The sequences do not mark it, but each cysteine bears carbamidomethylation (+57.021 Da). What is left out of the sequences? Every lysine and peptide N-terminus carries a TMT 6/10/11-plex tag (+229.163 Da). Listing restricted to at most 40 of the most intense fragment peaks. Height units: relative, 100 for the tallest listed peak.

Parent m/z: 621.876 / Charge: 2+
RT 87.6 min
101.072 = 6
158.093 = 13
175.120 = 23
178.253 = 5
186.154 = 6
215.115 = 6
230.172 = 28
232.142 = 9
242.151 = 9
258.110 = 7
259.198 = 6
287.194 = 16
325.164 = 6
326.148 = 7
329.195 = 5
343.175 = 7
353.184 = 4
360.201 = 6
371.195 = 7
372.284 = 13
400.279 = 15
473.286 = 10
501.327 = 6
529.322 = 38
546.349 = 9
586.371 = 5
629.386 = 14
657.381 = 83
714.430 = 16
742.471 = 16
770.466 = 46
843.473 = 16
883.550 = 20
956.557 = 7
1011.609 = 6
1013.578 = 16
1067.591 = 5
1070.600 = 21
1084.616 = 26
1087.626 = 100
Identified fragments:
175.120 y1 +R
232.142 y2 +G
360.201 y3 +Q
473.286 y4 +L
586.371 y5 +I
714.430 y6 +Q
843.473 y7 +E
956.557 y8 +I
287.194 b1 +G
400.279 b2 +I
529.322 b3 +E
657.381 b4 +Q
770.466 b5 +I
883.550 b6 +L
1011.609 b7 +Q
158.093 y1-NH3
215.115 y2-NH3
343.175 y3-NH3
259.198 a1
372.284 a2
501.327 a3
629.386 a4
742.471 a5
242.151 internal-QI
258.110 internal-EQ
353.184 internal-IEQ-H2O
371.195 internal-IEQ
101.072 imm. Q
230.172 whole tag
Rank 1: GIEQILQGR
Est. probability: 0.99
Close rivals: none found
Chemical formula: C51[13C]4H96N15[15N]O16 | Explained intensity: 69% | Backbone bonds with an ion: 8 of 8 | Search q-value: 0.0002 | Protein: Nickel-dependent hydrogenase large subunit (Dhaf_3270, B8G2D8) | Location: 40-48 | Protein's organism: Desulfitobacterium hafniense | Stretches of unproven order: none

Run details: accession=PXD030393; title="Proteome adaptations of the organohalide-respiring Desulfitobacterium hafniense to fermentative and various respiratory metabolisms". Sample source (organism): Desulfitobacterium hafniense DCB-2. Proteins were cut into peptides with trypsin. The measurements used Orbitrap Fusion Lumos as the mass spectrometer and HCD for fragmentation.